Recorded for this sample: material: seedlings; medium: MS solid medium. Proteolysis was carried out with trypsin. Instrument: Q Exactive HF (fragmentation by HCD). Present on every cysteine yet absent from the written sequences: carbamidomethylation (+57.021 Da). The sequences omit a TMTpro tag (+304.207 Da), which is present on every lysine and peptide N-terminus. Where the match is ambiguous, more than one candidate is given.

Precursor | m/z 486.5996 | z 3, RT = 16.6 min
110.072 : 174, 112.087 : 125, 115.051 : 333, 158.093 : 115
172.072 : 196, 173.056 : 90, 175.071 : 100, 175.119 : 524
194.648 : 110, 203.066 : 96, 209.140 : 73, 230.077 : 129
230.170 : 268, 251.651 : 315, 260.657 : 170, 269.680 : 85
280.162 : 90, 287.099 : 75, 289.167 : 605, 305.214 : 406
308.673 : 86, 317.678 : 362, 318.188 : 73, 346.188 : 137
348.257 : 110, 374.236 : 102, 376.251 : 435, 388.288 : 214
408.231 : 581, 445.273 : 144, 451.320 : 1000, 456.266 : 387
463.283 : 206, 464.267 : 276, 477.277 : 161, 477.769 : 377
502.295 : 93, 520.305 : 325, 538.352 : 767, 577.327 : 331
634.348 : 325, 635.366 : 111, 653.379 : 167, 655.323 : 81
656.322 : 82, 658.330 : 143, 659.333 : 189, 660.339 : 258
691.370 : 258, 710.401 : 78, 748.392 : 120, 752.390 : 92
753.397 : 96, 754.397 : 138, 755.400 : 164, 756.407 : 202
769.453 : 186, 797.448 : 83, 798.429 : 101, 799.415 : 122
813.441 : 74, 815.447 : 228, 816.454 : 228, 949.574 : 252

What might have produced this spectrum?
ASGGGGGGDSK [0.99]

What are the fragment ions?
172.072 (internal-GGG), 230.077 (internal-GGD), 269.680 (y2^2+), 287.099 (internal-GGGD), 305.214 (intact tag), 318.188 (y3-H2O^2+), 348.257 (a1), 376.251 (b1), 445.273 (b2-H2O), 451.320 (y1), 463.283 (b2), 502.295 (b3-H2O), 520.305 (b3), 538.352 (y2), 577.327 (b4), 634.348 (b5), 635.366 (y3-H2O), 653.379 (y3), 691.370 (b6), 710.401 (y4), 748.392 (b7)